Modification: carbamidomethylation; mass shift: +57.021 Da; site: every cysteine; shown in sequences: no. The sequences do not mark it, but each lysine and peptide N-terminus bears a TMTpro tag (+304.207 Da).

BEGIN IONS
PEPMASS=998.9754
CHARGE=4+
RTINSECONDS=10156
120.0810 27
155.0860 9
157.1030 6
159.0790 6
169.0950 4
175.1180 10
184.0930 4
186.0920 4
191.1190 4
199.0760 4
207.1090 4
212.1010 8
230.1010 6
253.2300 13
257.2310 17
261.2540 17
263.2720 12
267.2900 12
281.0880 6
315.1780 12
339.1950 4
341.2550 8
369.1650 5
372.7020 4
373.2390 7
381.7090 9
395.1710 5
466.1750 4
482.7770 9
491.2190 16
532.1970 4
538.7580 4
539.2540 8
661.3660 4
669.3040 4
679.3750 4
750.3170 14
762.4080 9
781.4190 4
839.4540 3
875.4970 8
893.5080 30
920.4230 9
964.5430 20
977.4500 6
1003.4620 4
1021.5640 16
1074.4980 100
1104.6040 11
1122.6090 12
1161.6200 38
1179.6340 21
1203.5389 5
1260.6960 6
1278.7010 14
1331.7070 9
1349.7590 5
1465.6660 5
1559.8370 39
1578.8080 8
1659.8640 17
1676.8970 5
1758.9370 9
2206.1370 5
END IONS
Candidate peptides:
1. LCTTLAGTGVANDVVCSFAESAFNEPGGLCVGDSGR 90%
Modifications: only the fixed ones; Chemical formula: C161[13C]7H267N45[15N]2O59S3; Explained intensity: 59%; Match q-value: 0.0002; Measured neutral mass: 3991.872 Da
Peak labels:
m/z 120.0810: imm. F
m/z 175.1180: y1
m/z 212.1010: PGG internal
m/z 466.1750: CSFA internal
m/z 491.2190: y5
m/z 661.3660: b3-H2O
m/z 679.3750: b3
m/z 750.3170: y7
m/z 762.4080: b4-H2O
m/z 875.4970: b5-H2O
m/z 893.5080: b5
m/z 920.4230: y9
m/z 964.5430: b6
m/z 977.4500: y10
m/z 1021.5640: b7
m/z 1074.4980: y11
m/z 1104.6040: b8-H2O
m/z 1122.6090: b8
m/z 1161.6200: b9-H2O
m/z 1179.6340: b9
m/z 1203.5389: y12
m/z 1260.6960: b10-H2O
m/z 1278.7010: b10
m/z 1578.8080: b13
m/z 1659.8640: b14-H2O
m/z 1758.9370: b15-H2O

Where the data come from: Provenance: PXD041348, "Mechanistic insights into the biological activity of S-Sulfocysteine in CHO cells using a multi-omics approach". The sample was taken from Cricetulus griseus. Experimental condition: run type: fraction series; strain: CHO-K1 GS; material: cells; extract: tryptic peptides, high pH reversed-phase fraction; fraction: fraction 3. Proteolysis was carried out with trypsin. Instrument: timsTOF Pro.